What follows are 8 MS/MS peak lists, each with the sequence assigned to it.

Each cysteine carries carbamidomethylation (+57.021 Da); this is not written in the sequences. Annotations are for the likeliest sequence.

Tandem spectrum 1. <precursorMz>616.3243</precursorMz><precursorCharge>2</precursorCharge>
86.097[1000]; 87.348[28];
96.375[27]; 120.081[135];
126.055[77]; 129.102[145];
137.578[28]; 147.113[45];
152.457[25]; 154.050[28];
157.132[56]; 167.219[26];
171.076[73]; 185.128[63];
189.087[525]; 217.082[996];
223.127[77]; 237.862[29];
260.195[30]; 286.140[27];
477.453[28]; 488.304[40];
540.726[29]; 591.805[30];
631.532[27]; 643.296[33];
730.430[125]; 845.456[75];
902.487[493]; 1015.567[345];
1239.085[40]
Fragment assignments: 86.10 imm. L/I | 129.10 y1-H2O | 147.11 y1 | 189.09 a2 | 217.08 b2 | 260.20 y2 | 286.14 LGD internal | 488.30 y4 | 730.43 y6 | 845.46 y7 | 902.49 y8 | 1015.57 y9
Proposed peptides:
  SELGDLEDLLK: firm
Modifications: none; Observed mass: 1230.634 Da

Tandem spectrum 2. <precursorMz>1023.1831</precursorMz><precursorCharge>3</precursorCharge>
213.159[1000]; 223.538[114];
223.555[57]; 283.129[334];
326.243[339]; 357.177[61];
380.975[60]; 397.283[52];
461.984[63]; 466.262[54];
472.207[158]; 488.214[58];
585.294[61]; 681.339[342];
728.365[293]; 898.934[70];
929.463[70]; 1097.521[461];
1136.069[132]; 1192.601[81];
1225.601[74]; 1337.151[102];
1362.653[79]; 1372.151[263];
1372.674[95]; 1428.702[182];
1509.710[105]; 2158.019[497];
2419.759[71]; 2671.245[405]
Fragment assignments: 213.16 b2 | 326.24 b3 | 357.18 LAGD internal | 397.28 b4 | 681.34 y5 | 1097.52 y9 | 1136.07 y20 2+ | 1192.60 y21 2+ | 1225.60 y10 | 1362.65 y11 | 1509.71 y12 | 2158.02 y19 | 2671.25 y24
Proposed peptides:
  LVLAGDDLLSQFGGTAFHKGMIDFMVER: good
Modifications: none; Observed mass: 3066.527 Da

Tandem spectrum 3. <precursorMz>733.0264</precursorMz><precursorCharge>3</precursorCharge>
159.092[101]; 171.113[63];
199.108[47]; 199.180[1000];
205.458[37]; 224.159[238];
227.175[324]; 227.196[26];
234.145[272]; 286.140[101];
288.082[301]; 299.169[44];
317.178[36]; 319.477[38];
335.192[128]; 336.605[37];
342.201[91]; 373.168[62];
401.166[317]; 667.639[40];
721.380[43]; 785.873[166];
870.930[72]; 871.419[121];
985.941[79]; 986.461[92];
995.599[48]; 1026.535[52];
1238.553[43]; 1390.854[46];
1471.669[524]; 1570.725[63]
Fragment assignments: 159.09 y3-H2O 2+ | 171.11 GL internal | 199.18 a2 | 227.18 b2 | 234.15 y2 | 286.14 DGL internal | 288.08 DDG internal | 317.18 y3-H2O | 335.19 y3 | 342.20 b3 | 401.17 LDDG internal | 785.87 y14 2+ | 870.93 y16 2+ | 985.94 y18 2+ | 1026.54 y9 | 1238.55 y11-NH3 | 1471.67 y13 | 1570.73 y14
Proposed peptides:
  LLDDGLVSENDDGRYSITSK: good
Modifications: none; Observed mass: 2196.057 Da

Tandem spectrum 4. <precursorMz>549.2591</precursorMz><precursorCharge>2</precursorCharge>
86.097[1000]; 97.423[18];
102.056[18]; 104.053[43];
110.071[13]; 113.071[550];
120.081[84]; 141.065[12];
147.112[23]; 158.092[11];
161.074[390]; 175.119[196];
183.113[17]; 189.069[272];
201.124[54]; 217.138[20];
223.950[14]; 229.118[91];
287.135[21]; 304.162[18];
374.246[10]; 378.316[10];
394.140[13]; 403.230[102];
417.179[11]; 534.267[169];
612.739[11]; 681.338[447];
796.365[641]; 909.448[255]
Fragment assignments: 86.10 imm. L/I | 102.06 imm. E | 104.05 imm. M | 120.08 imm. F | 158.09 y1-NH3 | 161.07 a2 | 175.12 y1 | 189.07 b2 | 201.12 ID-CO internal | 229.12 ID internal | 287.14 y2-NH3 | 304.16 y2 | 394.14 DFM internal | 403.23 y3 | 417.18 b4 | 534.27 y4 | 681.34 y5 | 796.37 y6 | 909.45 y7
Proposed peptides:
  GMIDFMVER: firm
Modifications: none; Observed mass: 1096.504 Da

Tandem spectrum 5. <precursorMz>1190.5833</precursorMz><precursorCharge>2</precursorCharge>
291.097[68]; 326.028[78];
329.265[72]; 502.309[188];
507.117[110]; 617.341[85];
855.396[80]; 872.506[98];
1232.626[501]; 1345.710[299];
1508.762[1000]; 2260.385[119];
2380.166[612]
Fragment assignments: 502.31 y4 | 617.34 y5 | 872.51 y8 | 1232.63 y12 | 1345.71 y13 | 1508.76 y14 | 2380.17 precursor
Proposed peptides:
  MGGANVENVYLSASDAAIDQARK: good
Modifications: none; Observed mass: 2379.152 Da

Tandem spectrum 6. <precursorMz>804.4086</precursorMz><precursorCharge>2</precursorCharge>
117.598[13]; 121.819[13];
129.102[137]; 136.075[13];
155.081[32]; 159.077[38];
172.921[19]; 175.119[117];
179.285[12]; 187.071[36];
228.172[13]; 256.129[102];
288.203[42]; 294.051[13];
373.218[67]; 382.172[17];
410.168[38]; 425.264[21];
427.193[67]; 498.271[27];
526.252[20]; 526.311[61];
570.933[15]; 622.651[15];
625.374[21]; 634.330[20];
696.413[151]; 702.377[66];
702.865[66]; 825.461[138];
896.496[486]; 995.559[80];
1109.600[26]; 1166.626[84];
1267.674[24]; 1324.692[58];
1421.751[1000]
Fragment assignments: 155.08 PG internal | 159.08 a2 | 175.12 y1 | 187.07 b2 | 256.13 a3 | 288.20 y2 | 425.26 y3 | 427.19 PGTGN internal | 526.31 y4 | 625.37 y5 | 634.33 y12 2+ | 696.41 y6 | 702.38 y14-H2O 2+ | 702.87 y14-NH3 2+ | 825.46 y7 | 896.50 y8 | 995.56 y9 | 1109.60 y10 | 1166.63 y11 | 1267.67 y12 | 1324.69 y13 | 1421.75 y14
Proposed peptides:
  GEPGTGNVAEAVTHIR: firm
Modifications: none; Observed mass: 1606.803 Da

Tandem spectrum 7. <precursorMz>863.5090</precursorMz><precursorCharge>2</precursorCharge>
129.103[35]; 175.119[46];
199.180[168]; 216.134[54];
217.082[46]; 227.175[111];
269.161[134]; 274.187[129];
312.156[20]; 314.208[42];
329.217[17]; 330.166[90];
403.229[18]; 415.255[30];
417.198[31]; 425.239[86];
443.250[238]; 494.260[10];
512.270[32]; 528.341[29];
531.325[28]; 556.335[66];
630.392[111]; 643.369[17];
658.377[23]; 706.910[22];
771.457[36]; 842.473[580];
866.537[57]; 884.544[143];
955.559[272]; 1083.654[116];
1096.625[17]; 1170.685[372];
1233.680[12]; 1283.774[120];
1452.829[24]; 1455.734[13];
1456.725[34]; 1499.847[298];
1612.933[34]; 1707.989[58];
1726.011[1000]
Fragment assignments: 175.12 y1 | 199.18 a2 | 216.13 SK internal | 217.08 SE internal | 227.18 b2 | 274.19 y2 | 312.16 PDV internal | 314.21 b3 | 329.22 ISK internal | 330.17 ISE internal | 403.23 y3 | 415.26 a4 | 417.20 SEIS internal | 425.24 b4-H2O | 443.25 b4 | 528.34 a5 | 531.33 y4 | 556.34 b5 | 630.39 y5 | 643.37 b6 | 706.91 y12 2+ | 771.46 b7 | 842.47 y7 | 866.54 b8-H2O | 884.54 b8 | 955.56 y8 | 1083.65 y9 | 1096.63 b10 | 1170.69 y10 | 1283.77 y11 | 1452.83 b13 | 1499.85 y13 | 1612.93 y14 | 1726.01 precursor
Proposed peptides:
  IISEISKLPDVKEVR: firm
Modifications: none; Observed mass: 1725.003 Da

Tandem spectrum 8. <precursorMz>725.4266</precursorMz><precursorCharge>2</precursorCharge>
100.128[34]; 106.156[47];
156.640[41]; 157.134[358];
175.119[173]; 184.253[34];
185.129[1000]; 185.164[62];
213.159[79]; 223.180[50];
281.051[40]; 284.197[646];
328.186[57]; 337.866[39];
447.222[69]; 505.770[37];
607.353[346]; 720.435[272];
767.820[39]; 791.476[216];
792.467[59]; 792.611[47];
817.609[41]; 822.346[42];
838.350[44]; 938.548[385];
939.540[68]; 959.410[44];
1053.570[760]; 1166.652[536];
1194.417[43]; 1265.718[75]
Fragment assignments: 157.13 a2 | 175.12 y1 | 185.13 b2 | 185.16 LV-CO internal | 213.16 LV internal | 284.20 b3 | 328.19 VID internal | 447.22 IDFA internal | 607.35 y5 | 720.44 y6 | 791.48 y7 | 938.55 y8 | 1053.57 y9 | 1166.65 y10 | 1265.72 y11
Proposed peptides:
  ALVIDFAIGYLVR: firm
Modifications: none; Observed mass: 1448.839 Da

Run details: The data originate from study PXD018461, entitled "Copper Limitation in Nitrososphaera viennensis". Species sampled: Nitrososphaera viennensis EN76. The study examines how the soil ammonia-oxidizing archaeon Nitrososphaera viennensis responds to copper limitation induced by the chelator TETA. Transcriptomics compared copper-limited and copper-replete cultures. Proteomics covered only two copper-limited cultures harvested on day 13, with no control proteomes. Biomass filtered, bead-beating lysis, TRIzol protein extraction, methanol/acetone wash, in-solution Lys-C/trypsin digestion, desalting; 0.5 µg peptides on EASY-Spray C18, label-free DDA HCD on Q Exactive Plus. Enzyme used for proteolysis: trypsin. Data were collected on Q Exactive Plus. Fragment m/z values are singly charged equivalents where a charge could be assigned, and as recorded otherwise.